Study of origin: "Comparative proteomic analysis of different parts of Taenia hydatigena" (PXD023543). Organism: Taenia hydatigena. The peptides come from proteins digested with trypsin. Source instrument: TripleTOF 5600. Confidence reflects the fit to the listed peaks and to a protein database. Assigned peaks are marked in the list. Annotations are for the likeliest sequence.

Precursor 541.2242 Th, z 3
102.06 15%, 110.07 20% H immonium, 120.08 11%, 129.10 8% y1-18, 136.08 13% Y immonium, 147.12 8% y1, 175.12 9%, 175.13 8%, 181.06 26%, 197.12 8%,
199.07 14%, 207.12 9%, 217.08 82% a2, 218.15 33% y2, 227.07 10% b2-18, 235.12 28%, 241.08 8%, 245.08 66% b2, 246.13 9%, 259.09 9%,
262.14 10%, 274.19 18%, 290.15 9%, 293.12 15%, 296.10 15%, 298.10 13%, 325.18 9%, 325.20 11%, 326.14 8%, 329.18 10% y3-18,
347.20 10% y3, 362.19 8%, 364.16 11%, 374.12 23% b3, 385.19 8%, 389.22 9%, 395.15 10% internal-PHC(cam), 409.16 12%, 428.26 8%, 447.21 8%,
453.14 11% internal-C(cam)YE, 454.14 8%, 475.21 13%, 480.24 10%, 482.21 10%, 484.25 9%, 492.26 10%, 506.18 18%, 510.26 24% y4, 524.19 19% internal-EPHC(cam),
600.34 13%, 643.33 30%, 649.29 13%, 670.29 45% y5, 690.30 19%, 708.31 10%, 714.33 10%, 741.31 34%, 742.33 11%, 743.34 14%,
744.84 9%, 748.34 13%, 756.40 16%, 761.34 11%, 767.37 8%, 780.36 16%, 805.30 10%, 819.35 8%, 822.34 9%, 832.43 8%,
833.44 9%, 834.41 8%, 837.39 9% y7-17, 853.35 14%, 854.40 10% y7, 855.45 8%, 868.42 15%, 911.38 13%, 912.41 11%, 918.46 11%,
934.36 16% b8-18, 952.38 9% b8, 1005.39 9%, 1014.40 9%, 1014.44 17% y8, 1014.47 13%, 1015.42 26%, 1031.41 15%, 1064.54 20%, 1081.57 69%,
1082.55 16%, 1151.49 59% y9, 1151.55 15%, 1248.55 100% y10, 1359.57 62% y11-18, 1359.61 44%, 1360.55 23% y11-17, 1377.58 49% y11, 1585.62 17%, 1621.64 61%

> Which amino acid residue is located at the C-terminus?
That is lysine (K).

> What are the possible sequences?
DEEPHC(cam)LAC(cam)YEAK (prob. 99%)

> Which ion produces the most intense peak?
m/z 1248.55 corresponds to y10, i.e. the last 10 residues (PHCLACYEAK), charge 1+.